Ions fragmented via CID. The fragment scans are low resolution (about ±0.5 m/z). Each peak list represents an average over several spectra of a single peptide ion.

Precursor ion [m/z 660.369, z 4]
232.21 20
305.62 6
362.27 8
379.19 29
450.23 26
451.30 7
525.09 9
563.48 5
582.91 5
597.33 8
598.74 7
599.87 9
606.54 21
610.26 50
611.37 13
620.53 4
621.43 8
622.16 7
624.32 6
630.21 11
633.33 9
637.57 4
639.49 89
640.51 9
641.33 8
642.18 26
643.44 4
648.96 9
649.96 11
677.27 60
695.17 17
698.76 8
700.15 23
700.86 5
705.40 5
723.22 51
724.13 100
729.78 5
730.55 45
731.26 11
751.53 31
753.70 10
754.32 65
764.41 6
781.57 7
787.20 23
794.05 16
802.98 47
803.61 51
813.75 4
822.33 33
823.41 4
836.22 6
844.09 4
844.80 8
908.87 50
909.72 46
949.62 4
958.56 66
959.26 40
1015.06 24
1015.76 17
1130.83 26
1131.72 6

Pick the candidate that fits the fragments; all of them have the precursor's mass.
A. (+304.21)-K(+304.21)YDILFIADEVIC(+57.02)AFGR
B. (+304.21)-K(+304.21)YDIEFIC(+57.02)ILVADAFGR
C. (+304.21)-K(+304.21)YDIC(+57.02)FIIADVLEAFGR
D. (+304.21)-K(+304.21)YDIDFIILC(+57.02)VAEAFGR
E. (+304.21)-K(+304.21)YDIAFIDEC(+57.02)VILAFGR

(+304.21)-K(+304.21)YDILFIADEVIC(+57.02)AFGR, listed as A.

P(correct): 0.99
Matched peaks: 232.21: y2 | 305.62: y5^2 | 379.19: y3 | 450.23: y4 | 451.30: y4 M+1 | 610.26: y5 | 611.37: y5 M+1 | 621.43: b5^2 | 695.17: b6^2 | 705.40: y6-18 | 723.22: y6 | 751.53: b7^2 | 787.20: b8^2 | 822.33: y7 | 823.41: y7 M+1 | 844.80: b9^2 | 908.87: b10^2 | 949.62: b11-18^2 | 958.56: b11^2 | 1015.06: b12^2 | 1130.83: b14^2